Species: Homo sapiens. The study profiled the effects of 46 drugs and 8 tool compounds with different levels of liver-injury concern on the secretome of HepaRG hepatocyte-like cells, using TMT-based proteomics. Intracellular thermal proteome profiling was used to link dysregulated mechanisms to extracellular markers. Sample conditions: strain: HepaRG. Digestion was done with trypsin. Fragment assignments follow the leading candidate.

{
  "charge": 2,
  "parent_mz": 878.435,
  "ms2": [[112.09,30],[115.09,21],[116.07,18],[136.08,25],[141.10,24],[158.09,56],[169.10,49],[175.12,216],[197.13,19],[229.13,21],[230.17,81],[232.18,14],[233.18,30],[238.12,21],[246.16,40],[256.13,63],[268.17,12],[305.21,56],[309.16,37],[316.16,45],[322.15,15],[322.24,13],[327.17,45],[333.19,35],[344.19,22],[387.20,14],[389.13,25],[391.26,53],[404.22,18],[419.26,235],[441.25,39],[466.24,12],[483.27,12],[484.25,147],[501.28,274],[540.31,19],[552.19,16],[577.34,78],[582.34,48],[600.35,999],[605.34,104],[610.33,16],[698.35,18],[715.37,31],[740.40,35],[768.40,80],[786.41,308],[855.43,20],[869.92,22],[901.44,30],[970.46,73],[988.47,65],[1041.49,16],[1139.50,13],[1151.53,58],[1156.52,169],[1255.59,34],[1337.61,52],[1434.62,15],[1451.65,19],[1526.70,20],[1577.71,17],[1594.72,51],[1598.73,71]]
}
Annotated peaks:
y1+ +R: 175.12
y2+ +A: 246.16
y3+ +S: 333.19
y4+ +A: 404.22
y5+ +P: 501.28
y6+ +V: 600.35
y7+ +D: 715.37
y8+ +A: 786.41
y9+ +D: 901.44
y10+ +S: 988.47
y11+ +Y: 1151.53
y12+ +W: 1337.61
b1+ +(tmtpro)-N: 419.26
b2+ +W: 605.34
b3+ +Y: 768.40
b4+ +S: 855.43
b5+ +D: 970.46
b6+ +A: 1041.49
b7+ +D: 1156.52
b8+ +V: 1255.59
y1-NH3+: 158.09
y2-NH3+: 229.13
y3-NH3+: 316.16
y4-NH3+: 387.20
y5-H2O+: 483.27
y5-NH3+: 484.25
y6-H2O+: 582.34
y7-NH3+: 698.35
b7-NH3+: 1139.50
a1+: 391.26
a2+: 577.34
a3+: 740.40
p-NH3++: 869.92
PA-CO internal: 141.10
PA internal: 169.10
VP internal: 197.13
PAS-H2O internal: 238.12
PAS internal: 256.13
VPA internal: 268.17
PASA internal: 327.17
SDAD internal: 389.13
immonium R-NH3: 112.09
immonium Y: 136.08
intact tag: 305.21
First choice: (tmtpro)-NWYSDADVPASAR
Probability correct: 0.99
Mods: a TMTpro tag on the N-terminus | Calculated monoisotopic mass: 1754.8549 Da | Explained intensity: 87% | Neutral mass: 1754.855 Da